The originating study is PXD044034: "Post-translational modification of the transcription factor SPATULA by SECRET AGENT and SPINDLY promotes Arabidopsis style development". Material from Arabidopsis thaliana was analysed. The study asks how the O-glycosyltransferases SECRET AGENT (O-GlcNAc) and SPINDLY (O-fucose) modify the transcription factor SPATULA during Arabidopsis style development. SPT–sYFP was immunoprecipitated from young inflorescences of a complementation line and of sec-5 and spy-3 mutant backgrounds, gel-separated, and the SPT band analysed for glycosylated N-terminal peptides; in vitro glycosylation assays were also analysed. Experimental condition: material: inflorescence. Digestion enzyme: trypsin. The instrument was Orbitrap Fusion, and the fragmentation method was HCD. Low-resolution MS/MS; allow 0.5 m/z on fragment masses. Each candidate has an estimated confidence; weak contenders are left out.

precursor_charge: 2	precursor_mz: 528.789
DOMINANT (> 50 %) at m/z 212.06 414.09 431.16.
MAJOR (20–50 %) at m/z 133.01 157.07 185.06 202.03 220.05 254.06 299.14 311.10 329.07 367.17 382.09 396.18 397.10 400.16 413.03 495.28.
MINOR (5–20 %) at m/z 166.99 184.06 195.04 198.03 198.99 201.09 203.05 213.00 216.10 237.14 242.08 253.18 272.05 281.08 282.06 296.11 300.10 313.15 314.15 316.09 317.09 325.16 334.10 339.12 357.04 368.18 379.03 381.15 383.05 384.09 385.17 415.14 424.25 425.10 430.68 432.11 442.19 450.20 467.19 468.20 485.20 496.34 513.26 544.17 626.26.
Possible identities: {"ALQSLIPNSN": 0.99}
Elemental formula: C45H77N13O16
Monoisotopic mass: 1055.5611 Da
Explained intensity: 39%
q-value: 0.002
Precursor neutral mass: 1055.563 Da
Peak annotations:
133.01 y1
157.07 a2
166.99 b2-H2O
185.06 b2
202.03 y2-H2O
220.05 y2
296.11 b3-NH3
313.15 b3
316.09 y3-H2O
334.10 y3
382.09 b4-H2O
383.05 b4-H2O isotope
400.16 b4
431.16 y4
432.11 y4 isotope
495.28 b5-H2O
496.34 b5-H2O isotope
513.26 b5
544.17 y5
626.26 b6